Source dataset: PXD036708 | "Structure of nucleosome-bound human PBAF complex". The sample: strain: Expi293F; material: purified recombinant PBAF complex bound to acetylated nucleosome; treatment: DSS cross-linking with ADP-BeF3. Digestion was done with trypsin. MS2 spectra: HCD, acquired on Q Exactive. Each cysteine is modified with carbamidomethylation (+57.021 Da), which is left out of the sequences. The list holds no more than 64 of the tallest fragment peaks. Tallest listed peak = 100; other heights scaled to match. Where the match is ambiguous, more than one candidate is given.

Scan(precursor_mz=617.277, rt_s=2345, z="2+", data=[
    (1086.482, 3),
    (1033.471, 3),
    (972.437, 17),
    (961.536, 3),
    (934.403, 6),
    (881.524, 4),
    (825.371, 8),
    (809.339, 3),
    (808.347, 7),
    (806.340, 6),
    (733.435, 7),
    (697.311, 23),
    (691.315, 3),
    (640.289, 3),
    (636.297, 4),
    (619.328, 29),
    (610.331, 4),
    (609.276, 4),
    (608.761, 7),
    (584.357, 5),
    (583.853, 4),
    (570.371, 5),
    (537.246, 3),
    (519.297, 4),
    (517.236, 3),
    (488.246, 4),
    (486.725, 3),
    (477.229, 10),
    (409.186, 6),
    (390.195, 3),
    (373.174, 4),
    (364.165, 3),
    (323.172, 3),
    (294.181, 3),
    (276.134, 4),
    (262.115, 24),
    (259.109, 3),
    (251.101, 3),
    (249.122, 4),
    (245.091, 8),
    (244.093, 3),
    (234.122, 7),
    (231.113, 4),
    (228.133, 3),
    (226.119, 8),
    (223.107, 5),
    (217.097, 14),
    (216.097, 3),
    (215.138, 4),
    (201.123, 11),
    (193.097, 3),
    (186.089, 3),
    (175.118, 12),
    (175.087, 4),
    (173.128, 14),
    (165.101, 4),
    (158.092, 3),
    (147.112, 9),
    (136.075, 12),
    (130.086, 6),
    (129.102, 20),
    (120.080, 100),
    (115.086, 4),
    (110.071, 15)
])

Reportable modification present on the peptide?
No, there is none to report.

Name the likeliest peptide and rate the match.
{"FNFQGYSQDK": "99%"}

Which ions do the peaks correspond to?
immonium F (120.080) | y1-H2O (129.102) | y1-NH3 (130.086) | immonium Y (136.075) | y1 (147.112) | int(QG-CO) (158.092) | int(QG) (186.089) | int(SQ) (216.097) | int(YS-CO) (223.107) | a2 (234.122) | int(QD) (244.093) | b2-NH3 (245.091) | int(YS) (251.101) | b2 (262.115) | int(FQ) (276.134) | y3-NH3 (373.174) | y3 (390.195) | b3 (409.186) | y4 (477.229) | y8^2+ (486.725) | b4 (537.246) | p-NH3^2+ (608.761) | y5 (640.289) | y6 (697.311) | y7-NH3 (808.347) | y7 (825.371) | y9 (1086.482)

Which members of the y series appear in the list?
y1, y3, y4, y5, y6, y7, y8 and y9.

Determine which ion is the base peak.
The m/z 120.080 peak is immonium F, meaning the immonium ion of phenylalanine.

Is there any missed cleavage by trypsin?
Zero.

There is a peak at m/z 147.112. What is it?
The m/z 147.112 peak is y1, meaning the last residue (K), charge 1+.